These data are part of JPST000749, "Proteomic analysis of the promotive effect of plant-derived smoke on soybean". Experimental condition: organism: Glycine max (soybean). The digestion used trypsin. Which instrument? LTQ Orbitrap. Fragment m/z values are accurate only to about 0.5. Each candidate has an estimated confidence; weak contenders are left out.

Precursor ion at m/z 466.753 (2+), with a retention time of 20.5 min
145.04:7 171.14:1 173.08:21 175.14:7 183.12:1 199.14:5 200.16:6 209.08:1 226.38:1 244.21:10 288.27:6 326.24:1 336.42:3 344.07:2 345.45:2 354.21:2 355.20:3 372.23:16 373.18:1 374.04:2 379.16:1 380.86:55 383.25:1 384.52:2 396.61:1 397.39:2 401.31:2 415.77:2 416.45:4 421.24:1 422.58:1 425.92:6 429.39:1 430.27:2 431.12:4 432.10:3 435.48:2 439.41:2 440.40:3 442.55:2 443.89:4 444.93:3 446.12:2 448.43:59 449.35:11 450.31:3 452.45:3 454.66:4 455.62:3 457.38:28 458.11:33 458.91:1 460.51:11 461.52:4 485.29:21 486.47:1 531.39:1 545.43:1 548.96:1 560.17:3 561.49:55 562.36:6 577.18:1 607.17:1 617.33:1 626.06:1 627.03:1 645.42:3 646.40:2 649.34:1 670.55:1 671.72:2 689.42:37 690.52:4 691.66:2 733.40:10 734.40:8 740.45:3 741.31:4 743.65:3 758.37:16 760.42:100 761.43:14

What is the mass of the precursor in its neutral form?
The m/z less the proton mass (1.00728), all multiplied by 2, is 931.491 Da.

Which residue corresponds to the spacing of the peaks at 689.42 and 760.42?
The separation is 71.00, consistent with alanine (A) at residue mass 71.04.

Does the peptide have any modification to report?
Yes, the following: carbamidomethylation on C6.

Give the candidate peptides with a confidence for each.
TAAQIC[Carbamidomethyl]LR - 99%

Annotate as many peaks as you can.
173.08 -> b2 | 175.14 -> y1 | 244.21 -> b3 | 288.27 -> y2 | 354.21 -> b4-H2O | 355.20 -> b4-NH3 | 372.23 -> b4 | 373.18 -> b4 M+1 | 380.86 -> y6++ | 448.43 -> y3 | 449.35 -> y3 M+1 | 458.11 -> prec-H2O++ | 485.29 -> b5 | 486.47 -> b5 M+1 | 561.49 -> y4 | 562.36 -> y4 M+1 | 645.42 -> b6 | 689.42 -> y5 | 690.52 -> y5 M+1 | 740.45 -> b7-H2O | 741.31 -> b7-NH3 | 758.37 -> b7 | 760.42 -> y6 | 761.43 -> y6 M+1

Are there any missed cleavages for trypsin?
Missed sites: 0.